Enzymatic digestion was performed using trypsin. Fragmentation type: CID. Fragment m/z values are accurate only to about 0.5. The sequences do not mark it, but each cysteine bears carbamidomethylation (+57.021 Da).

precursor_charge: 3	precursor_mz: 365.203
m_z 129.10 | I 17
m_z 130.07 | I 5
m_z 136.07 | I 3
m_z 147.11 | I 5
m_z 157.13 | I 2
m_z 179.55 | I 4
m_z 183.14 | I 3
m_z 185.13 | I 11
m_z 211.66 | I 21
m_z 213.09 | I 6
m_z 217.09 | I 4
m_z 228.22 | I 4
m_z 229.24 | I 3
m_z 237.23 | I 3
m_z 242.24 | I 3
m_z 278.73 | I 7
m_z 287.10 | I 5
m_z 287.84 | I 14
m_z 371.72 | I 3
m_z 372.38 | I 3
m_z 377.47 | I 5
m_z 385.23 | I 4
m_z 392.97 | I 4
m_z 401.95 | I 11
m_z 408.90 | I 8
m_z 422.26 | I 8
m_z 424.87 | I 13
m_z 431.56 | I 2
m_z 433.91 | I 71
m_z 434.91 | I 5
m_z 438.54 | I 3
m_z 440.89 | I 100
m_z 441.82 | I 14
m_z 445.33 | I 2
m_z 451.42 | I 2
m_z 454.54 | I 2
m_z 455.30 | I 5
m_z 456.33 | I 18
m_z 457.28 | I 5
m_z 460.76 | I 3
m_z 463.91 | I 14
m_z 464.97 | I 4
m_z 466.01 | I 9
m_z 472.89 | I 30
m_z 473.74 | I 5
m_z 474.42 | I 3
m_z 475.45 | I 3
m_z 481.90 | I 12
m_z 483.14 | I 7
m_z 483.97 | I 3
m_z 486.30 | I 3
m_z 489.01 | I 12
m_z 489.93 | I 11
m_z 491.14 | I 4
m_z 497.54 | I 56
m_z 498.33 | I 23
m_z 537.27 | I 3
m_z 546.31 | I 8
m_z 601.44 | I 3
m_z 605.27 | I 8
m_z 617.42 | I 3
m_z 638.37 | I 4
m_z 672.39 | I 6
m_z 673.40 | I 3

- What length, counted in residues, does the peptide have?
  Length: 9 residues.

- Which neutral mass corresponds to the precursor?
  1092.587 Da, the result of (m/z minus 1.00728) times 3.

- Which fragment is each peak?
  - y1+, 147.11
- y3+, 422.26
- y3++, 211.66
- y4+, 537.27
- y5+, 638.37
- y7++, 433.91
- y8++, 497.54
- b2+, 228.22
- b4+, 456.33
- b6+, 672.39
- y1-H2O+, 129.10
- y7-H2O++, 424.87
- y8-H2O++, 489.01
- b4+ M+1, 457.28
- b6+ M+1, 673.40

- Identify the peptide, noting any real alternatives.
  1. VKLDTDM[Oxidation]KK [high, 99%]

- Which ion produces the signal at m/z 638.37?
  The peak at m/z 638.37 is the ion y5+, which here means the last 5 residues (TDMKK), charge 1+.

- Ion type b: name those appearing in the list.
  b2, b4 and b6.